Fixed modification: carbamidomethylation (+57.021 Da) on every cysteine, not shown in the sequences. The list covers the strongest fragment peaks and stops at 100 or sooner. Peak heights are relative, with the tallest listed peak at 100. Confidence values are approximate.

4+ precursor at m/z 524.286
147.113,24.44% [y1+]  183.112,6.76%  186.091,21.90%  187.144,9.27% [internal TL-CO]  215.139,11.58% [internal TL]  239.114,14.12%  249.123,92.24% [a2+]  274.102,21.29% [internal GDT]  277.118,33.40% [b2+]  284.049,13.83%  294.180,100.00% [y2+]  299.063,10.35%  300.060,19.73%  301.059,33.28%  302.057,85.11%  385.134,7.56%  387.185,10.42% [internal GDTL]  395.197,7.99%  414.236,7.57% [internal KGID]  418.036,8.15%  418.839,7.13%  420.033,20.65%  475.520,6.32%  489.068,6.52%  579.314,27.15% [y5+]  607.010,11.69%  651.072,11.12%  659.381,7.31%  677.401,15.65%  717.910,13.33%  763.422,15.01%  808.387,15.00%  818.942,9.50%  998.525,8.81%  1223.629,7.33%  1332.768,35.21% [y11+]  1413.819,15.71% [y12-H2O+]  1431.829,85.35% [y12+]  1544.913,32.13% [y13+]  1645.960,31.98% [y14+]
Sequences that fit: {"FEGDTLVNRIELKGIDFK": 0.90}
PTMs: none | Elemental formula: C95H152N24O29 | Share of listed intensity explained: 58% | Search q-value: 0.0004 | Precursor neutral mass: 2093.115 Da

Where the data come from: The sample was taken from Flavobacterium johnsoniae. Protease for the digest: trypsin. Spectra from Q Exactive Plus. Processing: isotope clusters collapsed and converted to charge 1; other peaks left as measured.